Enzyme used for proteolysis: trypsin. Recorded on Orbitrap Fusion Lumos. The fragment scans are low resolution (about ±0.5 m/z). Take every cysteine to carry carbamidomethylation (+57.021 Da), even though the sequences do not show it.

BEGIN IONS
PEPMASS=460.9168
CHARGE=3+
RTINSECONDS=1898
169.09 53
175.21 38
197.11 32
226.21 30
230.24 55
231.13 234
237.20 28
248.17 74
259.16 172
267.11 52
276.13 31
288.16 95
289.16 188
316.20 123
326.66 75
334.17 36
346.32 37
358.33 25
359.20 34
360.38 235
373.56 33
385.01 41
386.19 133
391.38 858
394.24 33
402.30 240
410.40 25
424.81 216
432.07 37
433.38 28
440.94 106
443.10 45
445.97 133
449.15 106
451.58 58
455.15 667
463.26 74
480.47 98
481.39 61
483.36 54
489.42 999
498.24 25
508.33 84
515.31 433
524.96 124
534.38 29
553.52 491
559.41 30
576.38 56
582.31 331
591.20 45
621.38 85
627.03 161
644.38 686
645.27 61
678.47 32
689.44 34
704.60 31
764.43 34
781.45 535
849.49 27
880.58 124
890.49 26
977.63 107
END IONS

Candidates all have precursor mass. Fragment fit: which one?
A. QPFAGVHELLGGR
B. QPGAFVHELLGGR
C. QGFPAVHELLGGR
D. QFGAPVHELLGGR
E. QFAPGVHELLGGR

Best fit: D
Matching b and y ions: 13 for A, 12 for B, 12 for C, 16 for D and 13 for E.

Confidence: 0.99
Fragment ions: 175.21 is y1 | 248.17 is a2 | 259.16 is b2-NH3 | 276.13 is b2 | 289.16 is y3 | 316.20 is b3-NH3 | 360.38 is b7-H2O^2 | 386.19 is b4-H2O | 391.38 is y7^2 | 402.30 is y4 | 424.81 is b8-H2O^2 | 440.94 is y8^2 | 455.15 is precursor-H2O^3 | 480.47 is y9-H2O^2 | 489.42 is y9^2 | 515.31 is y5 | 524.96 is y10^2 | 553.52 is y11^2 | 582.31 is b6-H2O | 627.03 is y12^2 | 644.38 is y6 | 645.27 is y6 13C | 764.43 is y7-NH3 | 781.45 is y7 | 880.58 is y8 | 977.63 is y9